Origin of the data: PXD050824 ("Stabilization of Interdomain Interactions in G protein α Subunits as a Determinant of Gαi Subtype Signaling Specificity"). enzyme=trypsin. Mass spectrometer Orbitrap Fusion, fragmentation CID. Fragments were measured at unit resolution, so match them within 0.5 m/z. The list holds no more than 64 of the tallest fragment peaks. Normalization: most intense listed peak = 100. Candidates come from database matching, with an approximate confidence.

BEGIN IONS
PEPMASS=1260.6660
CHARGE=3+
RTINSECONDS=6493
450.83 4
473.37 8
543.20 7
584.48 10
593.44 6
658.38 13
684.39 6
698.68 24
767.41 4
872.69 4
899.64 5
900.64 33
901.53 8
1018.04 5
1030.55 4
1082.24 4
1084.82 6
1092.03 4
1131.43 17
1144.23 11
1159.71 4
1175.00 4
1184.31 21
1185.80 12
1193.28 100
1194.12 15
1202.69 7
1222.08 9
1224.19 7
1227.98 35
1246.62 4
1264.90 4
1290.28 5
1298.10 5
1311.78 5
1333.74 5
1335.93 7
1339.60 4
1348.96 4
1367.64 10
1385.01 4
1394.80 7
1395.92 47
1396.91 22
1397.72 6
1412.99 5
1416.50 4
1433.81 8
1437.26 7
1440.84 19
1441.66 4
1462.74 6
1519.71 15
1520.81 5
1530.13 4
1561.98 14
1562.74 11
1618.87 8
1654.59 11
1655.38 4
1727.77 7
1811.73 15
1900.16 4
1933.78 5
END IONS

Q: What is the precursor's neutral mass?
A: The neutral mass is 3778.976 Da, from (m/z − 1.00728) × 3.

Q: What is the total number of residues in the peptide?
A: It has 29 residues.

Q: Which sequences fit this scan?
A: [TMT6plex]-SILK[TMT6plex]PSTPIPPQEGEEVGESSEEQDNAPK[TMT6plex] [0.99]

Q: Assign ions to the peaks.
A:
ion	m/z
b4^2	450.83
y2	473.37
b7-H2O^2	584.48
b7^2	593.44
y4	658.38
b9^2	698.68
a4	872.69
b4	900.64
y7	1030.55
b6	1084.82
b17^2	1131.43
y20-H2O^2	1184.31
b7	1185.80
y20^2	1193.28
b19^2	1224.19
y9	1246.62
b8-H2O	1264.90
y22^2	1298.10
y10	1333.74
y23^2	1348.96
b9	1395.92
b9+i	1396.91
y25^2	1440.84
y11	1462.74
y12	1519.71
y12+i	1520.81
b25^2	1561.98
y13 or b26^2	1618.87
b27^2	1654.59
y16	1933.78

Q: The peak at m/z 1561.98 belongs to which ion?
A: Ion b25^2 is the peak at m/z 1561.98: the first 25 residues (SILKPSTPIPPQEGEEVGESSEEQD), charge 2+.

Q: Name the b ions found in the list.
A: b4, b6, b7, b9, b17, b19, b25 and b27.

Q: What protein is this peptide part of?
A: Tight junction protein 2 (TJP2, Q9UDY2), residues 1048 to 1076.